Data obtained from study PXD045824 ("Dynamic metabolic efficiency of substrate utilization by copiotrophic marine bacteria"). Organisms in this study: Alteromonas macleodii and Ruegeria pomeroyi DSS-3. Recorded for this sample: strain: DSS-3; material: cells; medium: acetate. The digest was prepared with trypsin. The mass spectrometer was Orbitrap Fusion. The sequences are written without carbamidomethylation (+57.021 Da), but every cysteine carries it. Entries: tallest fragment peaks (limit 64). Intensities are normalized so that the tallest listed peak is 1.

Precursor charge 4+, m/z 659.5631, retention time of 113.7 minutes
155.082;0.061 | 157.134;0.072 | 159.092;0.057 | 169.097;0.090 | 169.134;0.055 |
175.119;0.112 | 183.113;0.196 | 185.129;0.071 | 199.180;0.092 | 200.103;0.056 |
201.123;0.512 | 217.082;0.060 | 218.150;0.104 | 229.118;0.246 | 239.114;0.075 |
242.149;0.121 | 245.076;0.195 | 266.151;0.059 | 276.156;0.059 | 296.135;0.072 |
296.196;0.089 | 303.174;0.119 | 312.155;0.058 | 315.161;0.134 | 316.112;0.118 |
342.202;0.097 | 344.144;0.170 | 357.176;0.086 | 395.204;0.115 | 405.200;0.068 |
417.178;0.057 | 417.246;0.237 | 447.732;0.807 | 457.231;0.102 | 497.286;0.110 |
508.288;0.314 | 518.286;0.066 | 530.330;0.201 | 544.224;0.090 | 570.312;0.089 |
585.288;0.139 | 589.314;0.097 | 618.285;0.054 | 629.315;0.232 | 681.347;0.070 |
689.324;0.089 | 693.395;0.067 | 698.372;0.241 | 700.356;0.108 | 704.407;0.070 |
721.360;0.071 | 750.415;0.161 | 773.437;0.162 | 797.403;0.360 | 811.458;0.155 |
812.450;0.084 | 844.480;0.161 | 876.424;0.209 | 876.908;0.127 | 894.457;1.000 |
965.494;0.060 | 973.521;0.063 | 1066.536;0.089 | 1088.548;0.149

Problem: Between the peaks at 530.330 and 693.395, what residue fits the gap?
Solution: Here the gap is 163.065, a match for tyrosine (Y) with its residue mass of 163.063.

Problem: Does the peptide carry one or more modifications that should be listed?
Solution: No modification to report.

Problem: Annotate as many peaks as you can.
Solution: y2-NH3 at 201.123; b5 at 508.288; y4 at 417.246; y5 at 530.330; y7 at 750.415; b6^2+ at 303.174; b4 at 395.204; y2 at 218.150; b2 at 239.114; b3 at 296.135; b7 at 704.407; y6 at 693.395; int. PVD at 312.155; int. DGPF at 417.178

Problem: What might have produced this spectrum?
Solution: {"THGVLPVDGPFGDFSDDEGYIAQAK": "secure"}
Probable co-eluting peptide: DLDEAIAALEEK/2 at m/z 658.83, with b2 at 229.118; y2 at 276.156; b3 at 344.144; y3 at 405.200; y4 at 518.286; b5 at 544.224; y7 at 773.437; y8 at 844.480; y9 at 973.521; y10 at 1088.548